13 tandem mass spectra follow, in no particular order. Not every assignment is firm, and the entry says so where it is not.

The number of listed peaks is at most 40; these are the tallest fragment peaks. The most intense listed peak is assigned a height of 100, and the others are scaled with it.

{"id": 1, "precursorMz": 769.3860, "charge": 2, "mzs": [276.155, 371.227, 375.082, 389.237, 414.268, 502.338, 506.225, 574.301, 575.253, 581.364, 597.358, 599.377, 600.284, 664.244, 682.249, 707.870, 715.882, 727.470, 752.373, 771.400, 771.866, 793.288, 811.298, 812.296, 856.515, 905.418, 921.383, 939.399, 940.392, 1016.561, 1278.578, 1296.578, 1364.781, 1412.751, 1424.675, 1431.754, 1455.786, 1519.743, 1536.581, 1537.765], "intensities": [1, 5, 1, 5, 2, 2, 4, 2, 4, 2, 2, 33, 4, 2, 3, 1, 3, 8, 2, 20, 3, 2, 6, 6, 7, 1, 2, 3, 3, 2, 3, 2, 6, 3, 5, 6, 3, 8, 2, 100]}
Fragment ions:
276.155 y2 +EK
389.237 y3 +L
599.377 y5 +PL
727.470 y6 +K
856.515 y7 +E
1016.561 y8 +C(+57.02)
1296.578 y10 +EC(+47.98)
1424.675 y11 +K
371.227 b3 +LKE
682.249 b5 +C(+47.98)C(+57.02)
811.298 b6 +E
939.399 b7 +K
581.364 y5-H2O
1278.578 y10-H2O
664.244 b5-H2O
793.288 b6-H2O
921.383 b7-H2O
1537.765 prec
Candidate: LKEC(+47.98)C(+57.02)EKPLLEK (0.90)
Precursor error: +3.0 ppm
From protein: Albumin (ALB, P02768)

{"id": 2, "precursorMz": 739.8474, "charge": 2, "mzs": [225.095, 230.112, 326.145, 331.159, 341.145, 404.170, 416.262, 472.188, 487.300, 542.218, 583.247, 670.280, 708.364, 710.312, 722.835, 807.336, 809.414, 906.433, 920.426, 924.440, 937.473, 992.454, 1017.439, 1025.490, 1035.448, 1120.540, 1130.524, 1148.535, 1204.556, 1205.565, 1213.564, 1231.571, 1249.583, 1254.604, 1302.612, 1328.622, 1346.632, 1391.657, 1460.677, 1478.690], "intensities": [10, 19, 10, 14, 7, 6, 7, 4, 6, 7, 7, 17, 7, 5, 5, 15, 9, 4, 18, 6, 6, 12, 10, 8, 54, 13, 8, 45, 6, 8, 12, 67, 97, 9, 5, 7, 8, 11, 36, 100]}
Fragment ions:
230.112 y2 +PN
331.159 y3 +T
809.414 y7
937.473 y9 +GA
1254.604 y12 +TSE
1391.657 y13 +H
225.095 b2 +SH
326.145 b3 +T
542.218 b5 +SE
670.280 b7 +GA
807.336 b8 +H
404.170 b8^2
920.426 b9 +L
1035.448 b10 +D
1148.535 b11 +I
1249.583 b12 +T
1346.632 b13 +P
1017.439 b10-H2O
1130.524 b11-H2O
1231.571 b12-H2O
1328.622 b13-H2O
1120.540 a11
1478.690 prec
Candidate: SHTSEGAHLDITPN (0.99)
Precursor error: +0.3 ppm
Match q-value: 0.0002
From protein: Protein NDRG1 (NDRG1, Q92597)

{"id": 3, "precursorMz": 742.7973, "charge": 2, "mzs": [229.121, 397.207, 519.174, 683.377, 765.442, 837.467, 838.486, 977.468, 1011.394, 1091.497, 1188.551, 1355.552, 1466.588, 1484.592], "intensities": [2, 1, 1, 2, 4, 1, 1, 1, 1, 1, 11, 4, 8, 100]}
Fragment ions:
1355.552 y11
1484.592 prec
Candidate: EMNDAAMFYTNR and a sodium ion in place of a proton (+21.982 Da), position not fixed by the fragments (0.40)

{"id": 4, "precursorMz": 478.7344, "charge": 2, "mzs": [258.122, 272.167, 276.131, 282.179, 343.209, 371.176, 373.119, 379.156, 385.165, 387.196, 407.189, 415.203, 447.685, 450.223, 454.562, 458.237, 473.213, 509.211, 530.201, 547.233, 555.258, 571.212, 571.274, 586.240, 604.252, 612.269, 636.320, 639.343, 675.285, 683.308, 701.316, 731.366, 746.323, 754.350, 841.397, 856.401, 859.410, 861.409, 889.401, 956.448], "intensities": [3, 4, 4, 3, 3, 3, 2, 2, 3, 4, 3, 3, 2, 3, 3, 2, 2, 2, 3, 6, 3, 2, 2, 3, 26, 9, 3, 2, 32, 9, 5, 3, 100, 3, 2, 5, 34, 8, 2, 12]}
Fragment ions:
387.196 y3 +PDR
547.233 y4 +C(+57.02)
604.252 y5 +G
675.285 y6 +A
746.323 y7 +A
859.410 y8 +L
282.179 b3 +PLA
530.201 y4-NH3
586.240 y5-H2O
841.397 y8-H2O
373.119 internal-C(+57.02)PD
Candidate: PLAAGC(+57.02)PDR (0.99)
Precursor error: -0.3 ppm
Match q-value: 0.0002
From protein: Serine protease HTRA1 (HTRA1, Q92743)

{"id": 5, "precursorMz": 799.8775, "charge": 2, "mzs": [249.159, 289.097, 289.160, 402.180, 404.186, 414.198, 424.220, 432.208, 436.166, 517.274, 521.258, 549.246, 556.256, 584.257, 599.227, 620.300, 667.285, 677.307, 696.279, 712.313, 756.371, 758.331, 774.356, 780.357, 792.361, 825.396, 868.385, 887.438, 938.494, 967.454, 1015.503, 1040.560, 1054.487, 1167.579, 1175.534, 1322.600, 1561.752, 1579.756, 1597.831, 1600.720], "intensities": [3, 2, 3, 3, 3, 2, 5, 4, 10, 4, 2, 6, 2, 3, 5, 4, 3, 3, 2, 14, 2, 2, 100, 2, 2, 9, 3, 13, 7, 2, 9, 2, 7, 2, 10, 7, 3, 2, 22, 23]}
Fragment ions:
289.160 y3 +GGR
404.186 y4 +N(+0.98)
517.274 y5 +L
677.307 y6 +C(+57.02)
774.356 y7 +P
887.438 y8 +I
1015.503 y9 +Q
1175.534 y10 +C(+57.02)
1322.600 y11 +F
424.220 b3 +IYF
584.257 b4 +C(+57.02)
712.313 b5 +Q
825.396 b6 +I
249.159 a2
556.256 a4
289.097 internal-C(+57.02)Q
402.180 internal-C(+57.02)QI
436.166 internal-FC(+57.02)Q
549.246 internal-FC(+57.02)QI
599.227 internal-YFC(+57.02)Q
Candidate: IYFC(+57.02)QIPC(+57.02)LN(+0.98)GGR (0.90)
Precursor error: +1.5 ppm
From protein: Latent-transforming growth factor beta-binding protein 2 (LTBP2, Q14767)

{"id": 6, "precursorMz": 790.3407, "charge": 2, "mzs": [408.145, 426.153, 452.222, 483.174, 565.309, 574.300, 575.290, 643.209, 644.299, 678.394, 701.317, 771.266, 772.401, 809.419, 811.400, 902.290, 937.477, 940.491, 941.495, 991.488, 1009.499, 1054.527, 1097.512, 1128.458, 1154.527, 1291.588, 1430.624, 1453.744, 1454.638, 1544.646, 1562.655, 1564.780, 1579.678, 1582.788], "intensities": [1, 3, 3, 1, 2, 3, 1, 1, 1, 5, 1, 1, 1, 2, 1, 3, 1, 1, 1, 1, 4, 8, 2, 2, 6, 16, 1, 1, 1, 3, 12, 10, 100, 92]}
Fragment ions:
452.222 y4
565.309 y5 +L
426.153 b3 +C(+57.02)QH
483.174 b4 +G
643.209 b5 +C(+57.02)
771.266 b6 +Q
408.145 b3-H2O
Candidate: C(+57.02)QHGC(+57.02)QNQLGGYR as its M+2 isotope (0.90)
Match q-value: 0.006
From protein: Fibrillin-3 (FBN3, Q75N90)

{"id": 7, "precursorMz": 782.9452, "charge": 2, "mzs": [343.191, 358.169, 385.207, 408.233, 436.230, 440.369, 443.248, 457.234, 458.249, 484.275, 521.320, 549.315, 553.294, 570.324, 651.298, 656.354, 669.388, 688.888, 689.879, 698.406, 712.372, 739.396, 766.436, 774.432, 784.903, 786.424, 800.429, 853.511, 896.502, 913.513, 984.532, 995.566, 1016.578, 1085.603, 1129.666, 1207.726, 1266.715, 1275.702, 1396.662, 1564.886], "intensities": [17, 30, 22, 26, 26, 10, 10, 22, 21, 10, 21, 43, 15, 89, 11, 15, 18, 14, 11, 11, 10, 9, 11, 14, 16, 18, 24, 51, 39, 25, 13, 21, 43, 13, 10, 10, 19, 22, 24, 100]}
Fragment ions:
358.169 y3 +N(-17.03)NK
457.234 y4 +V
570.324 y5 +L
669.388 y6 +V
853.511 y8 +AL
1016.578 y9 +Y
1129.666 y10 +L
1266.715 y11 +H
436.230 b4
549.315 b5 +L
712.372 b6 +Y
896.502 b8 +AL
995.566 b9 +V
1207.726 b11 +LV
553.294 y5-NH3
408.233 a4
521.320 a5
774.432 prec-NH3^2
1564.886 prec
Candidate: GLQHLYALVLVN(-17.03)NK (0.35); GLQHLYALVLVNN(-17.03)K (0.35)

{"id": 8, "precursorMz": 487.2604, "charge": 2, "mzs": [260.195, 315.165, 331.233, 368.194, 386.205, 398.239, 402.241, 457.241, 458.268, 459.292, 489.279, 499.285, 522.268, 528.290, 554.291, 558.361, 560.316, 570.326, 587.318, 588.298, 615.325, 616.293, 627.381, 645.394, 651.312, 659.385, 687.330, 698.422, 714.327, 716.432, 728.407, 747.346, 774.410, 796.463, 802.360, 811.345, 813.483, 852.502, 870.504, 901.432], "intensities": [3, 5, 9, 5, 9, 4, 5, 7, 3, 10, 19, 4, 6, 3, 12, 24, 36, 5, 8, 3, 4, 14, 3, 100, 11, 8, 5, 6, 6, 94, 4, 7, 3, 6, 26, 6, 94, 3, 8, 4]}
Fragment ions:
260.195 y2 +IK
331.233 y3 +A
459.292 y4 +Q
558.361 y5 +V
645.394 y6 +S
716.432 y7 +A
813.483 y8 +P
870.504 y9 +G
714.327 b8
627.381 y6-H2O
698.422 y7-H2O
796.463 y8-NH3
398.239 y8-H2O^2
852.502 y9-H2O
315.165 internal-SVQ
386.205 internal-ASVQ
554.291 internal-PASVQA
Candidate: CGPASVQAIK (0.99)
Precursor error: -0.0 ppm
From protein: Coagulation factor XIII A chain (F13A1, P00488)

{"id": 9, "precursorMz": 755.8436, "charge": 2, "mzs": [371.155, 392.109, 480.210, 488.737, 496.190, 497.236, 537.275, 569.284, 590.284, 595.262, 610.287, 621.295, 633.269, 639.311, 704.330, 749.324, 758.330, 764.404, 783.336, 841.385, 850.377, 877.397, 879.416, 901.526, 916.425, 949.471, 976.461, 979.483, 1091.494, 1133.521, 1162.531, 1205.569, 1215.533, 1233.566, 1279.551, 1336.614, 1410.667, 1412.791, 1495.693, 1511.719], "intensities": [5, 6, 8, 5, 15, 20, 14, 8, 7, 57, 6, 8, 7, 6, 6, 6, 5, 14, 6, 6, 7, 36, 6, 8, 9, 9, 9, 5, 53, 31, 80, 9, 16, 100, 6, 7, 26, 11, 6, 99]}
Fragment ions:
916.425 y10
496.190 b4
595.262 b5 +V
877.397 b8 +PGQ
976.461 b9 +V
488.737 b9^2
1091.494 b10 +D
1162.531 b11 +A
1233.566 b12 +A
1205.569 a12
497.236 internal-PGQVD
Candidate: DWHGVPGQVDAAMAG (0.99)
Precursor error: +3.7 ppm
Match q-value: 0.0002
From protein: Vitronectin (VTN, P04004)

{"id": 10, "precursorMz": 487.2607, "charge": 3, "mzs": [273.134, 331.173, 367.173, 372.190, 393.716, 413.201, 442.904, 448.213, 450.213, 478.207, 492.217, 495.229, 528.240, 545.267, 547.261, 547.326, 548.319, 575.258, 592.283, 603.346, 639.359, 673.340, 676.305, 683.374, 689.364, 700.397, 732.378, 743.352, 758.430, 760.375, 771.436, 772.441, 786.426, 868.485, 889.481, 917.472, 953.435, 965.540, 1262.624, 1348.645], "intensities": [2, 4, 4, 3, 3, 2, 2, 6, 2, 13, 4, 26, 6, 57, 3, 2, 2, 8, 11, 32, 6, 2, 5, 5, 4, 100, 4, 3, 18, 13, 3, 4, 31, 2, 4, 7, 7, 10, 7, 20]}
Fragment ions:
603.346 y5
700.397 y6 +P
771.436 y7 +A
868.485 y8 +P
965.540 y9 +P
367.173 b3 +QTH
495.229 b4 +Q
592.283 b5 +P
760.375 b7 +PA
683.374 y6-NH3
478.207 b4-NH3
575.258 b5-NH3
743.352 b7-NH3
732.378 a7
413.201 internal-PN(+0.98)SL
Candidate: QTHQPPAPN(+0.98)SLIR (0.90)
Precursor error: +1.6 ppm
From protein: Complement C1q subcomponent subunit C (C1QC, P02747)

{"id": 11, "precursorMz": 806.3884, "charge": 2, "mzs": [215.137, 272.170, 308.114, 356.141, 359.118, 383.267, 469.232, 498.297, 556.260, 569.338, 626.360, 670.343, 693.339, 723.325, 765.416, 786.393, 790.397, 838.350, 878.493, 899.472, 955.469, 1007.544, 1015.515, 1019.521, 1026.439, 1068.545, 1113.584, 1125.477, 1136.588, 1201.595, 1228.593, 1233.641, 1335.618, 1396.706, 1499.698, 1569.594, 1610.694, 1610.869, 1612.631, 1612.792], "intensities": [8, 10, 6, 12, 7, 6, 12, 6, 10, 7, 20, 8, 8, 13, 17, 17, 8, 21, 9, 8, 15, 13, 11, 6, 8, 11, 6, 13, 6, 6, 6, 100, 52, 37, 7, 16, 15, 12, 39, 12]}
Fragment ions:
723.325 y6
838.350 y7 +N(+0.98)
1125.477 y9 +TW
1335.618 y11 +PL
Candidate: IYPLTWN(+0.98)GSLC(+57.02)MR (0.75)

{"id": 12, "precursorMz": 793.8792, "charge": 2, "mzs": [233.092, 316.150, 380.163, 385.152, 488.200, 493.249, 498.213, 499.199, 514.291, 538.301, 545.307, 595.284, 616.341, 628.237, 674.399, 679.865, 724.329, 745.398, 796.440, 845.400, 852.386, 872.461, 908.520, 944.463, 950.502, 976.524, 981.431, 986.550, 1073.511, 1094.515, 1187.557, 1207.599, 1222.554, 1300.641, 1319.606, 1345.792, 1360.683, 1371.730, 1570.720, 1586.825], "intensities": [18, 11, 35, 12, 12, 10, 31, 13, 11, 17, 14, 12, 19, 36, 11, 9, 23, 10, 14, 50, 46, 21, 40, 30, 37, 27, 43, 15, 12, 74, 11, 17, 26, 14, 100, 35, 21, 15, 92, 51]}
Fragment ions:
595.284 y4
724.329 y5 +E
852.386 y6 +Q
981.431 y7 +E
1094.515 y8 +L
1207.599 y9 +I
380.163 b3 +TMF
493.249 b4 +I
Candidate: TMFILEQEEYQR (0.99)
Precursor error: -0.5 ppm
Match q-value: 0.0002

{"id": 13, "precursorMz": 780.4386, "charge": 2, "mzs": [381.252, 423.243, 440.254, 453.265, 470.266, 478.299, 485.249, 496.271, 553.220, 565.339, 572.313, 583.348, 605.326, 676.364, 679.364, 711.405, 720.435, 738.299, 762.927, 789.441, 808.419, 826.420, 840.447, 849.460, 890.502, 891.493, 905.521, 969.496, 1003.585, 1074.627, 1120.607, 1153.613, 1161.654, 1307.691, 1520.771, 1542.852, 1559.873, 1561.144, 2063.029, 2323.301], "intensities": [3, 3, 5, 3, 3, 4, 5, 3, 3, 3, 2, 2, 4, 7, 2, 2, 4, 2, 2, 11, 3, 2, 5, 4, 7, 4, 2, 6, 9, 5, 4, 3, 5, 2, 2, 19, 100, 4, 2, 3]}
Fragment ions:
478.299 y4
720.435 y6 +EI
849.460 y7 +E
470.266 b4
583.348 b5 +L
711.405 b6 +Q
840.447 b7 +E
969.496 b8 +E
485.249 b8^2
1153.613 b10 +IA
565.339 b5-H2O
1559.873 prec
Candidate: (+26.02)-KVESLQEEIAFLK (0.35)

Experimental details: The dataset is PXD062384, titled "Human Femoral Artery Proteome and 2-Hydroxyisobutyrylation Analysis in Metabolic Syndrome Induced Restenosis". In terms of species, the sample is from Homo sapiens. Protein cleavage by trypsin. Instrument: timsTOF Pro. Processing: isotope clusters collapsed and converted to charge 1; other peaks left as measured.